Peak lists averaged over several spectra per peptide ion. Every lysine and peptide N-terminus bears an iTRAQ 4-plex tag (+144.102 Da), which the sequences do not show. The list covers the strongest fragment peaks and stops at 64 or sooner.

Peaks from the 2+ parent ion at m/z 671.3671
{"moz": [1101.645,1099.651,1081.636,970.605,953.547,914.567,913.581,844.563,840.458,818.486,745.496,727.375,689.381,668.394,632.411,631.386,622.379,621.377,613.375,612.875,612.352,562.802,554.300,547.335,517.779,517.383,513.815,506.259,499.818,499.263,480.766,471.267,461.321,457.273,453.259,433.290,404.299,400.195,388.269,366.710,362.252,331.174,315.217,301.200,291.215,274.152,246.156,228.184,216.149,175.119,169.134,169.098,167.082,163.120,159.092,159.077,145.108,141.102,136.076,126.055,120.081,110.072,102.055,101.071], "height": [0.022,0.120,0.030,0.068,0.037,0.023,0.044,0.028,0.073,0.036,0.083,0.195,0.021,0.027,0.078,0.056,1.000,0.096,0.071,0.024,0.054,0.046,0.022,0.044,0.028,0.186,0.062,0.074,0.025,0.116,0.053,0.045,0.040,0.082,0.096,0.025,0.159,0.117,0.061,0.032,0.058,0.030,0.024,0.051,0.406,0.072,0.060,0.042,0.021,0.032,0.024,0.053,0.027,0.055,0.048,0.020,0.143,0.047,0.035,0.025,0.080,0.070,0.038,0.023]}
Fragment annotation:
622.379 precursor-H3PO4++
291.215 y_1
727.375 b_6-H3PO4
517.383 y_3
404.299 y_2
145.108 tag ion
400.195 b_3-H3PO4
499.263 b_4-H3PO4
745.496 y_5
632.411 y_4
840.458 b_7-H3PO4
274.152 b_1
970.605 y_8-H3PO4
246.156 a_1
612.352 b_5-H3PO4
913.581 y_7-H3PO4
102.055 imm. E
953.547 b_8-H3PO4
331.174 b_2
844.563 y_6
Proposed peptide: EGS[+79.9663]VLDILK (99%)
From protein: Nuclear pore complex protein Nup153 (Nup153, E9Q3G8) | Residues: 601-609 | Taxon: Mus musculus | Order taken from the database: none

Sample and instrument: Species: Mus musculus. Fragmentation by HCD.